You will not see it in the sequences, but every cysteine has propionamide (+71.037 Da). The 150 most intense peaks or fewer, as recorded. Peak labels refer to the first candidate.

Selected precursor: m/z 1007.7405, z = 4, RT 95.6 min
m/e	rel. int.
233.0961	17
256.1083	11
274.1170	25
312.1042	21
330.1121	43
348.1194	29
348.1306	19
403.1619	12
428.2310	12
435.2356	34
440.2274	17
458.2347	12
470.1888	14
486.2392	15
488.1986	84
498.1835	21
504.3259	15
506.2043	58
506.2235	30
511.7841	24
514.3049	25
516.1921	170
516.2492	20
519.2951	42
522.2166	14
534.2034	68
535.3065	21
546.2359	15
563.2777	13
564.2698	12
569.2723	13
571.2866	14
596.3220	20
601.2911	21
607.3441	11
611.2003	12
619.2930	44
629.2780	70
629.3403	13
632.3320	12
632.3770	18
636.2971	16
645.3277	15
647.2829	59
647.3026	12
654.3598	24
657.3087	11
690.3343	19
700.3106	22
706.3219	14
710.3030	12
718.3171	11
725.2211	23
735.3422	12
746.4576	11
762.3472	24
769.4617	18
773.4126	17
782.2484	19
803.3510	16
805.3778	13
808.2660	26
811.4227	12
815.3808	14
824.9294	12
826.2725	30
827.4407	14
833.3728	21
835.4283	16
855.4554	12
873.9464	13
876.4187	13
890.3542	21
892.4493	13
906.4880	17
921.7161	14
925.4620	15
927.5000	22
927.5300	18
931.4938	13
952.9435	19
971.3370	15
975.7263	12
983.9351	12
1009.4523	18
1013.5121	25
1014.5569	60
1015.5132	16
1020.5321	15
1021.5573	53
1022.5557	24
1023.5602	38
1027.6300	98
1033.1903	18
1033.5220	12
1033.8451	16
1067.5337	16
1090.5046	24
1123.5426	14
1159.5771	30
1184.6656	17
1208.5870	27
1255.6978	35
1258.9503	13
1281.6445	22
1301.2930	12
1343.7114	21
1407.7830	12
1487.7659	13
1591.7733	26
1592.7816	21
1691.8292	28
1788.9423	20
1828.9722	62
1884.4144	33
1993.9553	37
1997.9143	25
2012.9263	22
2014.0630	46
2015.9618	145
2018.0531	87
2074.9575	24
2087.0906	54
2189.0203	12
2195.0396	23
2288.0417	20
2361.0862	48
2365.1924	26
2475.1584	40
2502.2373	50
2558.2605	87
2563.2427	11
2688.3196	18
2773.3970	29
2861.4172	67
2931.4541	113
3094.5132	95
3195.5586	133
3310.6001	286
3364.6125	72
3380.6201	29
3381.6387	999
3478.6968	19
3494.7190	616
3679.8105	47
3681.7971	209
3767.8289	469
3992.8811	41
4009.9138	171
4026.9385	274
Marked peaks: 3381.64 y(32), 3494.72 y(33), 3767.83 y(35), 3310.60 y(31), 516.19 b(4)-H2O, 3195.56 y(30), 2931.45 y(28), 3094.51 y(29), 3364.61 y(32)-NH3, 629.28 b(5)-H2O, 534.20 b(4), 647.28 b(5), 506.20 a(4), 2087.09 y(20), 1021.56 y(10), 2502.24 y(23), 619.29 a(5), 330.11 b(3)-H2O, 1884.41 y(35)²⁺, 506.22 int(YDIN), 348.12 b(3), 2773.40 y(26), 2365.19 y(22), 274.12 int(SW), 1022.56 y(10) M+1, 654.36 y(13)²⁺, 700.31 b(6)-H2O, 596.32 y(6), 1788.94 y(17), 233.10 a(2), 906.49 y(9)-H2O, 811.42 y(8), 718.32 b(6), 256.11 int(SW-H2O)
Proposed sequence: EMSWIADTYASTIGHYDINAHACVTGKPISQGGIHGR [90%]
Elemental formula: C175H267N51O55S2
Precursor error: +5.6 ppm
Share of listed intensity explained: 53%

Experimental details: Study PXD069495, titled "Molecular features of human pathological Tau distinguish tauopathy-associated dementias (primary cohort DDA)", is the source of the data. Origin (species): Homo sapiens. Sample details: material: cerebral cortex; clinical group: Alzheimer disease; extract: sarkosyl-insoluble fraction. The proteins had been digested by trypsin. Instrument of acquisition: timsTOF Pro.